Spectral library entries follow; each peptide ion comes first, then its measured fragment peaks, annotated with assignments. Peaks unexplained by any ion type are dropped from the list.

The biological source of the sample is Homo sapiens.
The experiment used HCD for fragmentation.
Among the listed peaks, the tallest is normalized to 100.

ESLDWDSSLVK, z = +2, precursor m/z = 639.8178
{130.09, 7} = y1-NH3;{147.11, 35} = y1;{159.09, 23} = immonium W;{173.13, 5} = int(SL-CO);{189.09, 7} = a2
{199.07, 18} = b2-H2O;{201.12, 6} = int(SL);{217.08, 17} = b2;{229.12, 6} = int(LD);{246.18, 15} = y2
{312.16, 29} = b3-H2O;{427.18, 36} = b4-H2O;{445.20, 6} = b4;{531.78, 7} = y9++;{533.33, 24} = y5
{613.27, 21} = b5-H2O;{648.36, 100} = y6;{834.44, 80} = y7;{949.47, 73} = y8;{1062.55, 25} = y9
Confidence in the match: 99%

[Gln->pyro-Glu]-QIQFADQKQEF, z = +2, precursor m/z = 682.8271
{120.08, 25} = immonium F;{166.09, 22} = y1;{197.13, 19} = a2;{225.12, 15} = b2;{244.09, 5} = int(DQ)
{257.16, 6} = int(QK);{277.12, 16} = y2-H2O;{325.19, 5} = a3;{353.18, 100} = b3;{405.18, 5} = y3-H2O
{462.20, 6} = int(QFAD);{472.25, 6} = a4;{500.25, 32} = b4;{551.28, 10} = y4;{571.29, 15} = b5
{662.32, 6} = y5-NH3;{679.34, 5} = y5;{794.37, 10} = y6;{847.40, 8} = y7-H2O;{848.39, 5} = y7-NH3
{865.41, 9} = y7;{1012.47, 6} = y8;{1070.53, 8} = b9
Confidence in the match: 99%

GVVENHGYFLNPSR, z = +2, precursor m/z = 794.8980
{110.07, 12} = immonium H;{129.10, 27} = a2;{157.10, 9} = b2;{175.12, 26} = y1;{228.13, 7} = int(LN)
{256.17, 23} = b3;{342.17, 6} = y3-NH3;{359.20, 44} = y3;{473.25, 30} = y4;{545.78, 27} = y9++
{550.26, 9} = b10-NH3++;{586.33, 10} = y5;{602.80, 13} = y10++;{603.30, 18} = y10++ isotope;{608.31, 21} = a6
{636.31, 22} = b6;{658.31, 10} = y11-H2O++;{658.82, 12} = y11-H2O++ isotope;{667.32, 10} = y11++;{693.33, 8} = b7
{716.85, 42} = y12++;{733.40, 33} = y6;{785.90, 12} = precursor-H2O++;{786.38, 86} = precursor-NH3++;{896.46, 26} = y7
{953.48, 100} = y8;{1090.55, 53} = y9;{1333.63, 36} = y11
Confidence in the match: 99%

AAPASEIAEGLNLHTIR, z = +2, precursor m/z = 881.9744
{110.07, 26} = immonium H;{141.10, 14} = int(AP-CO);{169.10, 27} = int(AP);{175.12, 39} = y1;{215.14, 17} = int(TI)
{240.13, 21} = b3;{256.13, 23} = int(PAS);{385.17, 42} = int(PASE);{389.25, 23} = y3;{498.26, 21} = int(PASEI)
{526.31, 23} = y4;{527.25, 14} = b6;{569.29, 16} = int(PASEIA);{640.33, 16} = b7;{753.44, 19} = y6
{801.93, 14} = y15-H2O++;{802.43, 15} = y15-NH3++;{810.94, 85} = y15++;{923.54, 63} = y8;{1052.59, 52} = y9
{1123.62, 100} = y10;{1236.71, 36} = y11
Confidence in the match: 99%

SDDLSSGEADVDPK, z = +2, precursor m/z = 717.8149
{129.10, 6} = y1-H2O;{147.11, 4} = y1;{175.07, 6} = a2;{201.12, 12} = int(LS);{203.07, 18} = b2
{226.16, 6} = y2-H2O;{229.12, 5} = int(DL);{244.17, 67} = y2;{300.08, 4} = b3-H2O;{316.15, 5} = int(DLS)
{318.09, 100} = b3;{359.19, 10} = y3;{401.17, 3} = int(ADVD);{403.18, 13} = a4;{413.17, 4} = b4-H2O
{431.18, 10} = b4;{458.26, 10} = y4;{500.20, 7} = b5-H2O;{518.21, 8} = b5;{573.29, 5} = y5
{587.23, 6} = b6-H2O;{644.33, 10} = y6;{830.39, 28} = y8;{917.42, 41} = y9;{1004.46, 59} = y10
Confidence in the match: 99%